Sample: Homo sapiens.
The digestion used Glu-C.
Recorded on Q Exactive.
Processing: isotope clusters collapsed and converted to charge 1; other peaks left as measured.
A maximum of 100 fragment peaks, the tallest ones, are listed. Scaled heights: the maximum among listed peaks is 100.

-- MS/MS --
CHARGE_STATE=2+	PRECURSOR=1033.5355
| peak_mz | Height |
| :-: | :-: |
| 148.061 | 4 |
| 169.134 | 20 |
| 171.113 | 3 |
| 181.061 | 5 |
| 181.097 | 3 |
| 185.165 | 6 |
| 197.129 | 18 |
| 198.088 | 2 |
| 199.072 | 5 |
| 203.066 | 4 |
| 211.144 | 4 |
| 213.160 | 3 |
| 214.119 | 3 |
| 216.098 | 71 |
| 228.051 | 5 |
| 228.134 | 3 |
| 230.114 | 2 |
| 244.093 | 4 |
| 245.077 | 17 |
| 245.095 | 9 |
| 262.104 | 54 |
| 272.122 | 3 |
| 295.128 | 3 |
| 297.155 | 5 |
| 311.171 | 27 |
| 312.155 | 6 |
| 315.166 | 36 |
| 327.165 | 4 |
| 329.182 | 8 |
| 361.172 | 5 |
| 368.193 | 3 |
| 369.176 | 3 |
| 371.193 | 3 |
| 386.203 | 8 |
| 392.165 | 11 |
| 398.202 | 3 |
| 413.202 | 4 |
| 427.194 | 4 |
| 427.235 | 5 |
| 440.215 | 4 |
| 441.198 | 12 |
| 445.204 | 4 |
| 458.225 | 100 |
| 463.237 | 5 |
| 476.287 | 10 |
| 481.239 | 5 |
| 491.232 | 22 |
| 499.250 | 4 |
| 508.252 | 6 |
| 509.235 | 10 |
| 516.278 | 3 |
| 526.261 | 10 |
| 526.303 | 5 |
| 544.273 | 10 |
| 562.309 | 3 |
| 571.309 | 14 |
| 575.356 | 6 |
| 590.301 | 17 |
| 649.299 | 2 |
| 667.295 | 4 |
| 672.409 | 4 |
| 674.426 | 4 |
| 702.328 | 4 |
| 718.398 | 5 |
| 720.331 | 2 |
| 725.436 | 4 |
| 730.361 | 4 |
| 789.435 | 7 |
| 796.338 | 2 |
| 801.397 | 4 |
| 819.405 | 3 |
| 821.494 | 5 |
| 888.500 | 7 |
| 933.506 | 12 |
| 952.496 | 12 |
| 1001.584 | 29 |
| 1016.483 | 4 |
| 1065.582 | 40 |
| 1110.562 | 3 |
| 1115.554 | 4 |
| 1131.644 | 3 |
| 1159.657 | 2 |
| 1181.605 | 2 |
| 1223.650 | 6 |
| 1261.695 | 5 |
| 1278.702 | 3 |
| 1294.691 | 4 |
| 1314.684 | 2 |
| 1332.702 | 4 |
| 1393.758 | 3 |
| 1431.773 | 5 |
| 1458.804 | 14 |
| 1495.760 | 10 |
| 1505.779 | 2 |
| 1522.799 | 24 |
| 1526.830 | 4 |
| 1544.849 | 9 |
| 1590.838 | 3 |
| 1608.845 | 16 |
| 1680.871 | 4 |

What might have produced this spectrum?
1) SQVAGTPM(+15.99)FVVKAYLPVNE | near certain, 99%

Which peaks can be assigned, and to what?
458.23 (y4+), 216.10 (b2+), 262.10 (y2+), 315.17 (b3+), 311.17 (int. PVN), 1522.80 (y13+), 491.23 (int. PM(+15.99)FV), 169.13 (int. PV-CO), 197.13 (int. PV), 245.08 (y2-NH3+), 590.30 (int. PM(+15.99)FVV), 1608.85 (b15+), 571.31 (y5+), 1458.80 (y13-CH4SO+), 441.20 (y4-NH3+), 933.51 (y8+), 392.17 (int. PM(+15.99)F), 1495.76 (b14+), 526.26 (b6-H2O+), 544.27 (b6+), 476.29 (int. KAYL), 245.10 (int. PM(+15.99)), 1544.85 (b15-CH4SO+), 386.20 (b4+), 329.18 (int. VAGT), 361.17 (y3+), 718.40 (int. PM(+15.99)FVVK), 1261.70 (y11-NH3+), 297.16 (b3-H2O+), 1431.77 (b14-CH4SO+), 199.07 (b2-NH3+), 440.22 (y4-H2O+), 327.17 (int. AGTP), 1332.70 (b13+), 1115.55 (b11-H2O+), 1016.48 (b10-H2O+), 244.09 (y2-H2O+), 148.06 (y1+), 1680.87 (y15+), 211.14 (int. LP), 1590.84 (b15-H2O+), 228.13 (int. QV), 1278.70 (y11+), 171.11 (int. VA), 368.19 (b4-H2O+), 516.28 (a6+), 1131.64 (y10+), 369.18 (b4-NH3+), 214.12 (int. VN), 198.09 (b2-H2O+), 230.11 (int. AGT), 1505.78 (y13-NH3+), 1314.68 (b13-H2O+)

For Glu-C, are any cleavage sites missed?
None.